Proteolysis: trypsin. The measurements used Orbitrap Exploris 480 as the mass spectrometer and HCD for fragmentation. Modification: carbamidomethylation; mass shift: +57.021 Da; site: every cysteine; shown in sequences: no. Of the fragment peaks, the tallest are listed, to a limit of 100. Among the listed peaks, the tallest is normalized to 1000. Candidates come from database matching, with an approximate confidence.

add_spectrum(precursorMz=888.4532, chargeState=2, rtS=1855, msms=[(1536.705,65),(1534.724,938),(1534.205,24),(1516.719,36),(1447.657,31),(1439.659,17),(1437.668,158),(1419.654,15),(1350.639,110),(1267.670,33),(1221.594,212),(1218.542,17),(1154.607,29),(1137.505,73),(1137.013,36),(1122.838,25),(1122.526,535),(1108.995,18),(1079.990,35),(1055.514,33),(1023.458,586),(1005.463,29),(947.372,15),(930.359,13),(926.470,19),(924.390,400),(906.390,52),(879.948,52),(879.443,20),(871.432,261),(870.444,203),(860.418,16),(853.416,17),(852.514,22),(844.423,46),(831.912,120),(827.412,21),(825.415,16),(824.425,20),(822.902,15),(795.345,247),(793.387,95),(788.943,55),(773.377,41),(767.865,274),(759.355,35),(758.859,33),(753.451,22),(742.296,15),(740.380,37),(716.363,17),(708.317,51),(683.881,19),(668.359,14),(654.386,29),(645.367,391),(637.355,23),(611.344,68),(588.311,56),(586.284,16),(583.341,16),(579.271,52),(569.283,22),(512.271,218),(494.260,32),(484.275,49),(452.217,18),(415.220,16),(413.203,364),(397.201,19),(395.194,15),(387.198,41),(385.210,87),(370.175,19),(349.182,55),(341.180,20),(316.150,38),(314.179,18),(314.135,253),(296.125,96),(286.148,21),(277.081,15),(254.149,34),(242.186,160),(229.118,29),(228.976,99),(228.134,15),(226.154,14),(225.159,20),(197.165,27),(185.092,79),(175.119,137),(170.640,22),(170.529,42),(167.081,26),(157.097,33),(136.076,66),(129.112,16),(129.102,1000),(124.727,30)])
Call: LKPSEVVVESETESSR
Confidence: firm
Modified residues: none
Chemical formula: C74H126N20O30
Error: -1.7 ppm
Explained intensity: 61%
Backbone bonds with an ion: 13 of 15
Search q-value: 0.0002
Assigned peaks:
y14: 1534.724
y9: 1023.458
y10: 1122.526
y8: 924.390
int PSEV: 413.203
y14++: 767.865
int PSE: 314.135
y7: 795.345
int PSEVV: 512.271
y11: 1221.594
b2: 242.186
y13: 1437.668
y1: 175.119
y15++: 831.912
y12: 1350.639
int PSE-H2O: 296.125
int PS: 185.092
int PSEVVV: 611.344
y3: 349.182
p-NH3++: 879.948
y5: 579.271
y6: 708.317
int SEV: 316.150
y14-H2O: 1516.719
y14-NH3++: 759.355
int PS-CO: 157.097
y14-H2O++: 758.859
b6: 654.386
int EV: 229.118
int PS-H2O: 167.081
b6-NH3: 637.355
b7: 753.451
b8: 852.514
p-H2O++: 879.443
b2-NH3: 225.159
R immonium: 129.112
int SEVV: 415.220
y13-H2O: 1419.654
y15-H2O++: 822.902
int KP: 226.154